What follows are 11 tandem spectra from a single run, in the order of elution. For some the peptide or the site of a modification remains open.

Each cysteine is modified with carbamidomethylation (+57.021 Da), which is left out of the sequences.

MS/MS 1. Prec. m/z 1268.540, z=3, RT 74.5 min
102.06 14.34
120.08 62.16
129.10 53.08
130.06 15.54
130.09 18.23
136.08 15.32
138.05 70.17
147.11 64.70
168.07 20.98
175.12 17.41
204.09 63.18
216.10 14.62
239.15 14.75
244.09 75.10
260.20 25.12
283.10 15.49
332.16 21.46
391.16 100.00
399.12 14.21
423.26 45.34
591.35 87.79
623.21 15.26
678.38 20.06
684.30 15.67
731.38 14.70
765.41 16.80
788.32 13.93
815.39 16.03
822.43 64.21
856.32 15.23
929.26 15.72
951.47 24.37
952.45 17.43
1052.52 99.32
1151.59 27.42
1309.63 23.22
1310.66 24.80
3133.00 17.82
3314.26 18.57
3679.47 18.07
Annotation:
- 147.11: y1
- 260.20: y2
- 423.26: y3
- 591.35: y5
- 678.38: y6
- 765.41: y7
- 822.43: y8
- 951.47: y9
- 1052.52: y10
- 1151.59: y11
- 244.09: b2
- 391.16: b3
- 129.10: y1-18
- 130.09: y1-17
- 216.10: a2
- 332.16: PAY internal
- 102.06: immonium E
- 120.08: immonium F
- 136.08: immonium Y
Sequence: NEFVQKGEADDEDDDEDGQDNQGTVTEGSSPAYLK isolated at M+1 (confidence 0.85)
Modified residues: none
Explained intensity: 65%
From protein: Protein polybromo-1 (PBRM1, Q86U86)
Neutral mass: 3802.598 Da (M+1 peak)

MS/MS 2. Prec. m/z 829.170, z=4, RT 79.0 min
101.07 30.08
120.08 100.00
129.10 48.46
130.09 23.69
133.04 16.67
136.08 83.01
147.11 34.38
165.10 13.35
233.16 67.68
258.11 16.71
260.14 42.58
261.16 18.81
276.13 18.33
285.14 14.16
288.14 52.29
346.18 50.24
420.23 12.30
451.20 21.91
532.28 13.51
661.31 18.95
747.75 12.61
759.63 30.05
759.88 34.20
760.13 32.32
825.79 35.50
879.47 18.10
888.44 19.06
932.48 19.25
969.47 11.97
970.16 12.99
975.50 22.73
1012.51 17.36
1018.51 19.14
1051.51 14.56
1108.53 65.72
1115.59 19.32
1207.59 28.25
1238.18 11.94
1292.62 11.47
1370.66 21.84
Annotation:
- 147.11: y1
- 420.23: y3
- 1115.59: y9
- 747.75: y20(3+)
- 1238.18: y22(2+)
- 825.79: y22(3+)
- 932.48: y24(3+)
- 975.50: y25(3+)
- 261.16: b2
- 1018.51: b26(3+)
- 129.10: y1-18
- 130.09: y1-17
- 969.47: b16-18(2+)
- 233.16: a2
- 101.07: immonium Q
- 120.08: immonium F
- 133.04: immonium C(cam)
Sequence: LFQECCPHSTDRVVLIGGKPDRVVECIK isolated at M+1 (confidence 0.70) or LFQ(deam)ECCPHSTDRVVLIGGKPDRVVECIK (confidence 0.20)
Either deamidation, or the instrument picked a heavier isotope.
From protein: Heterogeneous nuclear ribonucleoprotein K (HNRNPK, P61978)
Neutral mass: 3312.651 Da (M+1 peak)

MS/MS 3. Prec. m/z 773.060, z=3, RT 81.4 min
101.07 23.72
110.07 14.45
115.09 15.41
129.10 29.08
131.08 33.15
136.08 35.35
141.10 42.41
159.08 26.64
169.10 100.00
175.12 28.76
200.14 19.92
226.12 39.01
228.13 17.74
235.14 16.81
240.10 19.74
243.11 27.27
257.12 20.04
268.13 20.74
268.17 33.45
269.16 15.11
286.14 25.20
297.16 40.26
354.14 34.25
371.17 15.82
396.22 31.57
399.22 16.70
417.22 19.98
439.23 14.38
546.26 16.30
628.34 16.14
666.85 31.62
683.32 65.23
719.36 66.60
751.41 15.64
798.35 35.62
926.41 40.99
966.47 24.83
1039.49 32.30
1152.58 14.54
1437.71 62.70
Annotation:
- 175.12: y1
- 417.22: y3
- 546.26: y4
- 683.32: y5
- 798.35: y6
- 926.41: y7
- 1039.49: y8
- 1152.58: y9
- 1437.71: y12
- 719.36: y12(2+)
- 226.12: b3
- 297.16: b4
- 396.22: b5
- 101.07: a2
- 269.16: a4
- 141.10: AP-28 internal
- 169.10: AP internal
- 200.14: VQ-28 internal
- 228.13: VQ internal
- 243.11: QN internal
- 257.12: QQ internal
- 268.13: PST-18 internal
- 268.17: PAV internal
- 286.14: PST internal
- 371.17: QQN internal
- 399.22: IPST internal
- 110.07: immonium H
Sequence: GAPAVQQNIPSTLLQDHENQR isolated at M+1 (confidence 0.75) or GAPAVQQN(deam)IPSTLLQDHENQR (confidence 0.05)
From protein: Actin nucleation-promoting factor WAS (WAS, P42768)
Neutral mass: 2316.158 Da (M+1 peak)

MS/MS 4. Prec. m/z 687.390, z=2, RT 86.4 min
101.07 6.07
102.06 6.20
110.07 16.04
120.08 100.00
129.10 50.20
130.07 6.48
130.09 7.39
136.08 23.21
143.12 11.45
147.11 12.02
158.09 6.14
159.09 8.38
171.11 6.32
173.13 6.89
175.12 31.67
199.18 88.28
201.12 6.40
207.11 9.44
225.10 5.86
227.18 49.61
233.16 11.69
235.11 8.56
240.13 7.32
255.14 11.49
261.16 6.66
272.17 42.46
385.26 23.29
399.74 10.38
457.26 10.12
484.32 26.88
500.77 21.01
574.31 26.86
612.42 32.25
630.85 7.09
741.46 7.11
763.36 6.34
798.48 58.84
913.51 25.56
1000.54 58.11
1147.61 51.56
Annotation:
- 175.12: y1
- 272.17: y2
- 385.26: y3
- 484.32: y4
- 612.42: y5
- 741.46: y6
- 798.48: y7
- 399.74: y7(2+)
- 913.51: y8
- 457.26: y8(2+)
- 1000.54: y9
- 500.77: y9(2+)
- 1147.61: y10
- 574.31: y10(2+)
- 630.85: y11(2+)
- 227.18: b2
- 158.09: y1-17
- 255.14: y2-17
- 199.18: a2
- 207.11: FS-28 internal
- 233.16: LF-28 internal
- 235.11: FS internal
- 261.16: LF internal
- 102.06: immonium E
- 120.08: immonium F
Sequence: LLFSDGEKVIPR (confidence 0.90)
Modified residues: none
Explained intensity: 80%
From protein: Deoxynucleotidyltransferase terminal-interacting protein 1 (DNTTIP1, Q9H147)
Neutral mass: 1372.765 Da

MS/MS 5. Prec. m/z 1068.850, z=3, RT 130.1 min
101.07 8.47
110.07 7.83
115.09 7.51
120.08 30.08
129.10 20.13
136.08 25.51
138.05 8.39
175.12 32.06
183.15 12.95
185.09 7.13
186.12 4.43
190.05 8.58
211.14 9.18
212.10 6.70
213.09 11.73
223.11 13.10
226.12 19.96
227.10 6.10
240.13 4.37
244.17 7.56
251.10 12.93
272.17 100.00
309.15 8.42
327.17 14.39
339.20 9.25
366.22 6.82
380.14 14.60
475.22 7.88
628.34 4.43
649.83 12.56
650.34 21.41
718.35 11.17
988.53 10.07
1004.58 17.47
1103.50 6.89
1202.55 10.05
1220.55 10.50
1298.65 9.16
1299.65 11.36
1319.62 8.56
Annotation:
- 175.12: y1
- 272.17: y2
- 718.35: y6
- 1319.62: y12
- 1220.55: b12
- 240.13: b3-18
- 327.17: b4-18
- 1202.55: b12-18
- 183.15: PI-28 internal
- 185.09: DP-28 internal
- 211.14: PI internal
- 212.10: NP internal
- 213.09: DP internal
- 226.12: QP internal
- 339.20: PIQ internal
- 101.07: immonium Q
- 110.07: immonium H
- 120.08: immonium F
Sequence: GSLSTTSHFSSQPQTPIQGTSELNPFSDPR isolated at M+1 (confidence 0.60)
Neutral mass: 3203.528 Da (M+1 peak)

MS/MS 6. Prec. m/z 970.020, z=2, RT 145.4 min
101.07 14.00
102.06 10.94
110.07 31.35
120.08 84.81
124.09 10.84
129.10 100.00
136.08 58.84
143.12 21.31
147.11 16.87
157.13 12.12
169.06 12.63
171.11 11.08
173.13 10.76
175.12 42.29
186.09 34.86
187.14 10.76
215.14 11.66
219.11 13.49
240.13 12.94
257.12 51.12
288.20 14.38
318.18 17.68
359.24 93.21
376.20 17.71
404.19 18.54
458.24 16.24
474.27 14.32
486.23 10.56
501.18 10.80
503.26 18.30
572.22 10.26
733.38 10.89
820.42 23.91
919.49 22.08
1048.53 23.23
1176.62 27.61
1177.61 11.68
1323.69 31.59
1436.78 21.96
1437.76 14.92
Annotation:
- 175.12: y1
- 288.20: y2
- 359.24: y3
- 474.27: y4
- 733.38: y7
- 820.42: y8
- 919.49: y9
- 1048.53: y10
- 1176.62: y11
- 1323.69: y12
- 1436.78: y13
- 186.09: b2
- 257.12: b3
- 404.19: b4
- 503.26: b5
- 169.06: b2-17
- 486.23: b5-17
- 376.20: a4
- 219.11: AF internal
- 318.18: AFV internal
- 101.07: immonium Q
- 102.06: immonium E
- 120.08: immonium F
Sequence: GQAFVIFKEVSSATN(deam)ALR (confidence 0.99)
Modified residues: deamidation on N15
Explained intensity: 63%
From protein: U1 small nuclear ribonucleoprotein A (SNRPA, P09012)
Neutral mass: 1938.025 Da

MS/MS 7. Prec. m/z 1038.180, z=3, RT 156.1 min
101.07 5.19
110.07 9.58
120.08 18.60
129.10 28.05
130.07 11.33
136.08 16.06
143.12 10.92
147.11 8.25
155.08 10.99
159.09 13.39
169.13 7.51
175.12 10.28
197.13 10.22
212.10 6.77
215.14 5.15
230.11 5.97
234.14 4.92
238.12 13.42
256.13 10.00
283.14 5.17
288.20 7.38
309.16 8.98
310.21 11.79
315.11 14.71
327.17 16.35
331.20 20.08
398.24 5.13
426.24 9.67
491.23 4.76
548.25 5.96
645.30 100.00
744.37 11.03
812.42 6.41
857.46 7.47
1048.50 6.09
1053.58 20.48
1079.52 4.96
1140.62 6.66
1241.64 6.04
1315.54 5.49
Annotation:
- 147.11: y1
- 234.14: y2
- 331.20: y3
- 491.23: y4
- 548.25: y5
- 645.30: y6
- 744.37: y7
- 857.46: y8
- 1053.58: y10
- 1140.62: y11
- 129.10: y1-18
- 1315.54: b11-17
- 101.07: a1
- 230.11: a2
- 155.08: PG internal
- 169.13: PV-28 internal
- 197.13: PV internal
- 215.14: LT internal
- 238.12: TPG-18 internal
- 256.13: TPG internal
- 310.21: PVL internal
- 315.11: PGC internal
- 327.17: PGTA internal
- 426.24: PGTAV internal
- 159.09: immonium W
Sequence: QEKADTQDEWTPGTAVLTSPVLVPGCPSK isolated at M+1 (confidence 0.75) or QEKADTQ(deam)DEWTPGTAVLTSPVLVPGCPSK (confidence 0.10) or Q(deam)EKADTQDEWTPGTAVLTSPVLVPGCPSK (confidence 0.05)
From protein: Methyl-CpG-binding domain protein 1 (MBD1, Q9UIS9)
Neutral mass: 3111.518 Da (M+1 peak)

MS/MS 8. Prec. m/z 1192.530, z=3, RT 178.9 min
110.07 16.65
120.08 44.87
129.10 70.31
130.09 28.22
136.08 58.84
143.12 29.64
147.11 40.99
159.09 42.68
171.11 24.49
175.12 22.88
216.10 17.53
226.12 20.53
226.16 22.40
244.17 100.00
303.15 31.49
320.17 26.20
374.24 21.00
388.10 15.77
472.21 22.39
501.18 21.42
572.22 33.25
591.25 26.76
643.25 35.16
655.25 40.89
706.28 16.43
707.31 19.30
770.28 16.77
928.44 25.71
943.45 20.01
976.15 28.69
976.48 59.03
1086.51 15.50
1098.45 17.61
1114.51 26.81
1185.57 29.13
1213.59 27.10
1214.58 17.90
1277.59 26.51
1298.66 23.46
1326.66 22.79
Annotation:
- 147.11: y1
- 244.17: y2
- 1098.45: y10
- 320.17: b2
- 928.44: b7
- 1114.51: b8
- 1213.59: b9
- 1326.66: b10
- 129.10: y1-18
- 130.09: y1-17
- 226.16: y2-18
- 303.15: b2-17
- 1086.51: a8
- 1298.66: a10
- 143.12: IG-28 internal
- 171.11: IG internal
- 226.12: PQ internal
- 120.08: immonium F
- 136.08: immonium Y
- 159.09: immonium W
Sequence: YRPQYGYWVIGLQN(deam)TCEYNAFEDSSSSDPK (confidence 0.35) or YRPQYGYWVIGLQNTCEYN(deam)AFEDSSSSDPK (confidence 0.30) or YRPQYGYWVIGLQ(deam)NTCEYNAFEDSSSSDPK (confidence 0.15) or YRPQYGYWVIGLQNTCEYNAFEDSSSSDPK isolated at M+1 (confidence 0.05)
From protein: E3 ubiquitin-protein ligase TRIM22 (TRIM22, Q8IYM9)
Neutral mass: 3574.568 Da

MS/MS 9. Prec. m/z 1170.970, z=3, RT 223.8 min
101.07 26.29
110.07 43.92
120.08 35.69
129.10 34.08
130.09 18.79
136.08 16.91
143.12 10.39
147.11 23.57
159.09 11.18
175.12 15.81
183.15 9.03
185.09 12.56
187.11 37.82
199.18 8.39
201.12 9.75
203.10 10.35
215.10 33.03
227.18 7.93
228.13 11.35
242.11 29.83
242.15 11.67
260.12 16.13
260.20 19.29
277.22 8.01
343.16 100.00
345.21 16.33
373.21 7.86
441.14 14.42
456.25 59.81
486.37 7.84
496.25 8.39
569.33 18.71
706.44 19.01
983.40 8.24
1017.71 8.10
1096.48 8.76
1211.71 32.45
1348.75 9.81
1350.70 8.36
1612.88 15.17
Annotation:
- 147.11: y1
- 260.20: y2
- 486.37: y4
- 1211.71: y11
- 1348.75: y12
- 215.10: b2
- 343.16: b3
- 456.25: b4
- 569.33: b5
- 129.10: y1-18
- 130.09: y1-17
- 187.11: a2
- 199.18: II-28 internal
- 227.18: II internal
- 228.13: VQ internal
- 242.15: QI internal
- 496.25: PNGNI internal
- 101.07: immonium Q
- 110.07: immonium H
Sequence: DVQIILESCHNQNILGTILHPNGNITELLLK isolated at M+1 (confidence 0.70) or DVQIILESCHNQN(deam)ILGTILHPNGNITELLLK (confidence 0.10) or DVQIILESCHN(deam)QNILGTILHPNGNITELLLK (confidence 0.10)
From protein: Staphylococcal nuclease domain-containing protein 1 (SND1, Q7KZF4)
Neutral mass: 3509.888 Da (M+1 peak)

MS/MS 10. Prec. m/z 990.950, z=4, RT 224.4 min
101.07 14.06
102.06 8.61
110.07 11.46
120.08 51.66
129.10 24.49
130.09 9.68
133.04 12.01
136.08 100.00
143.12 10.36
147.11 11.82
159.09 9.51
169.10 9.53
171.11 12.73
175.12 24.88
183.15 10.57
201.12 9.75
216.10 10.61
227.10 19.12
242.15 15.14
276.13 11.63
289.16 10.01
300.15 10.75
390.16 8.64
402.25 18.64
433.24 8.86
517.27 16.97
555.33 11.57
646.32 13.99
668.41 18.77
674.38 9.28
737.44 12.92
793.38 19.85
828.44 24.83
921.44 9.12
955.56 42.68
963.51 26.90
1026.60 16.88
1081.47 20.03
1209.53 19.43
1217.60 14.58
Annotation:
- 175.12: y1
- 289.16: y2
- 402.25: y3
- 517.27: y4
- 646.32: y5
- 793.38: y6
- 921.44: y7
- 1081.47: y8
- 1209.53: y9
- 555.33: b5
- 668.41: b6
- 828.44: b7
- 1217.60: b10
- 227.10: PE internal
- 242.15: IQ internal
- 276.13: QF internal
- 390.16: YPE internal
- 101.07: immonium Q
- 102.06: immonium E
- 120.08: immonium F
- 133.04: immonium C(cam)
- 136.08: immonium Y
Sequence: RSPLTICYPEYTGSN(deam)TYEEAAAYIQCQFEDLNR (confidence 0.50) or RSPLTICYPEYTGSNTYEEAAAYIQCQFEDLNR isolated at M+1 (confidence 0.35)
Either deamidation, or the instrument picked a heavier isotope.
From protein: Guanine nucleotide-binding protein G(i) subunit alpha-3 (GNAI3, P08754)
Neutral mass: 3959.771 Da

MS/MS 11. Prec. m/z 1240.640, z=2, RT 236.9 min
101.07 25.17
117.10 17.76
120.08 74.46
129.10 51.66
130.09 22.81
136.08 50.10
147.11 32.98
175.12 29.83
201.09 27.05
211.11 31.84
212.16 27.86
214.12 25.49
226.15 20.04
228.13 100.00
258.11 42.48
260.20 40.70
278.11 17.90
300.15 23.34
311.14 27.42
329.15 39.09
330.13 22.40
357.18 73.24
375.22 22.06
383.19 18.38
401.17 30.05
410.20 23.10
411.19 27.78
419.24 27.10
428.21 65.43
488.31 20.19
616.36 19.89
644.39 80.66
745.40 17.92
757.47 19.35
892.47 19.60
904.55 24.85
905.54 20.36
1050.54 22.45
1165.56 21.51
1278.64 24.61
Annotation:
- 147.11: y1
- 260.20: y2
- 375.22: y3
- 488.31: y4
- 616.36: y5
- 745.40: y6
- 892.47: y7
- 1050.54: y9
- 1165.56: y10
- 1278.64: y11
- 228.13: b2
- 357.18: b3
- 428.21: b4
- 129.10: y1-18
- 130.09: y1-17
- 211.11: b2-17
- 410.20: b4-18
- 411.19: b4-17
- 201.09: EA internal
- 214.12: VN internal
- 258.11: QE internal
- 278.11: NY internal
- 300.15: EAV internal
- 329.15: QEA internal
- 101.07: immonium Q
- 120.08: immonium F
- 136.08: immonium Y
Sequence: VQEAVNYGLQVLDSAFEQLDIK isolated at M+1 (confidence 0.90)
Modified residues: none
Explained intensity: 72%
Neutral mass: 2479.265 Da (M+1 peak)

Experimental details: Sample from Homo sapiens. Sample details: material: peripheral blood mononuclear cells; treatment: inflammatory stimulation plus dexamethasone; extract: nuclear proteins; method: Q Exactive LC-MS/MS. Digested with trypsin. Fragmentation type: HCD.